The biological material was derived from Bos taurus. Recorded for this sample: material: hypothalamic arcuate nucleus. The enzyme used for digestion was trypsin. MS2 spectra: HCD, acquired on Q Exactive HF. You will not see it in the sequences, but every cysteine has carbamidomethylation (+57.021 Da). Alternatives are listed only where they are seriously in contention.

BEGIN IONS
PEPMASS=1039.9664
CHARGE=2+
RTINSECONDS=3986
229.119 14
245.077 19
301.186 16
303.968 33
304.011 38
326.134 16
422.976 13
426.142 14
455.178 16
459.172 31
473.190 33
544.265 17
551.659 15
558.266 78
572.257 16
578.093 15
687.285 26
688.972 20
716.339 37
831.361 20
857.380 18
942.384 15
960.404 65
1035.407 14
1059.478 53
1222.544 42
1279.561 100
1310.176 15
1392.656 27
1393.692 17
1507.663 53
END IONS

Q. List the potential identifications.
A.
1. LDEDVDLGYVEDGTPCGPK (confident, 99%)

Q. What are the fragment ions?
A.
- y3, 301.19
- y5, 558.27
- y7, 716.34
- y8, 831.36
- y9, 960.40
- y10, 1059.48
- y11, 1222.54
- y12, 1279.56
- y13, 1392.66
- y14, 1507.66
- b2, 229.12
- b4, 473.19
- b5, 572.26
- b6, 687.29
- b8, 857.38
- y9-H2O, 942.38
- b4-H2O, 455.18
- a5, 544.27
- DE internal, 245.08
- DEDV internal, 459.17

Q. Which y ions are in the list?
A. y3, y5, y7, y8, y9, y10, y11, y12, y13 and y14.

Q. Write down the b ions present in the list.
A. b2, b4, b5, b6 and b8.

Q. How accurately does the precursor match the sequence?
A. Theory gives m/z 1039.9648; the error is then +1.6 ppm.

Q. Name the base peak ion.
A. m/z 1279.561 is due to y12, that is, the last 12 residues (GYVEDGTPCGPK), charge 1+.